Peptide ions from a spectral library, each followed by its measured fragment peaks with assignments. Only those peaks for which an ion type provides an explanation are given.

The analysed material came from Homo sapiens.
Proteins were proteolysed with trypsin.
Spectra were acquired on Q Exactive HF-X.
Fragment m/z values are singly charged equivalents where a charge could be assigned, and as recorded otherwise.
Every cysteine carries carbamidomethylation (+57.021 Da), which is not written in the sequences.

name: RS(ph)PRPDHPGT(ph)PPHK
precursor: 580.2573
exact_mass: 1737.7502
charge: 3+
peak_list:
  226.130: 66  # b2-H3PO4
  240.145: 32  # b4-H3PO4++
  266.161: 83  # y2-H2O
  281.162: 35  # y5-H3PO4++
  284.172: 138  # y2
  324.107: 317  # b2
  332.170: 46  # int(PPH)
  336.095: 23  # int(PGT(ph))
  363.213: 22  # y3-H2O
  381.224: 97  # y3
  460.268: 171  # y4-H2O
  466.241: 106  # int(PRPD)
  478.278: 999  # y4
  561.313: 70  # y5-H3PO4
  577.260: 219  # b4
  603.299: 42  # int(PRPDH)
  618.338: 64  # y6-H3PO4
  691.363: 701  # b6-H3PO4
  715.389: 180  # y7-H3PO4
  747.841: 49  # b13-H3PO4++
  789.340: 652  # b6
  813.365: 208  # y7
  828.423: 277  # b7-H3PO4
  852.452: 112  # y8-H3PO4
  898.408: 49  # a7
  926.401: 354  # b7
  932.419: 62  # y8-H2O
  950.425: 143  # y8
  982.493: 42  # b9-H3PO4
  1064.527: 58  # y10-H3PO4
  1162.508: 74  # y10
  1163.510: 604  # b10-H3PO4
  1260.565: 64  # b11-H3PO4
  1317.681: 256  # y12-H3PO4
  1494.679: 48  # b13-H3PO4
  1738.756: 555  # precursor
Confidence: 99%